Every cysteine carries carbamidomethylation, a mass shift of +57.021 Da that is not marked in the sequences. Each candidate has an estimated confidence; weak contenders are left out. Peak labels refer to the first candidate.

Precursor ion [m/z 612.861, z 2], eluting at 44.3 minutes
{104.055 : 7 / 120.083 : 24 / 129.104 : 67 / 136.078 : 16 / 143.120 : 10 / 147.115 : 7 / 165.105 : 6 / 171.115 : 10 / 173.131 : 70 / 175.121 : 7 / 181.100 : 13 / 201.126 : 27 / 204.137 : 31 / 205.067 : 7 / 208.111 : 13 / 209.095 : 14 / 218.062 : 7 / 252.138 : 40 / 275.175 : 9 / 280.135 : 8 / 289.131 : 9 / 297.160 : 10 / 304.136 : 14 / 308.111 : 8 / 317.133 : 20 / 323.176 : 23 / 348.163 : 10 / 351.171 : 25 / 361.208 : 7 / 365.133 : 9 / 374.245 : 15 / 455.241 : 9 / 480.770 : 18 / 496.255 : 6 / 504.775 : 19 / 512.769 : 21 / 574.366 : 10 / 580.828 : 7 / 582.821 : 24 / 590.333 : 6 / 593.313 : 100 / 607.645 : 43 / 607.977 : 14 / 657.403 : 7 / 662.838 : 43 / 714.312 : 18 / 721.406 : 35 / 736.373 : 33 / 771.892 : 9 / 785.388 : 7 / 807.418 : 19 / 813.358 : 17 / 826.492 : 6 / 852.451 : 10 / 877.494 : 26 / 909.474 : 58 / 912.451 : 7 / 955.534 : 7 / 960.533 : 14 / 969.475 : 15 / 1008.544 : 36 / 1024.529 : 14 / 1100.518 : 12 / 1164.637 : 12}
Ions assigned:
- y1, 147.115
- y2, 204.137
- y3, 275.175
- y8, 826.492
- y9, 955.534
- b2, 171.115
- y1-18, 129.104
- a2, 143.120
Best match: GLVENNPIIAGK
Probability: 0.90
Lower-ranked matches: none in contention
Mods: none | Calculated monoisotopic mass: 1223.6874 Da | Share of listed intensity explained: 12% | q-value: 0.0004 | Protein match: Adenylosuccinate lyase (CNY62_09015, A0A1D2LXH2) | Position in protein: 391-402 | Precursor neutral mass: 1223.707 Da | Stretches of unproven order: G1-L2, N5-I9
Likely interfering peptide: QPAAFCGVVGMKPTYGR, 3+, precursor 613.65. Ions: y1 175.121, b3 297.160, y4 496.255, y5 593.313, y6 721.406, y7 852.451, y8 909.474, y9 1008.544, y11 1164.637

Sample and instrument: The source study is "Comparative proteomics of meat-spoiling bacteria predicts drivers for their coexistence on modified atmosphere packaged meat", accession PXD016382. The sample: material: bacterial cells; medium: meat simulation medium; time: exponential growth phase. Proteolytic enzyme: trypsin. Run on Q Exactive HF-X, fragmented with HCD.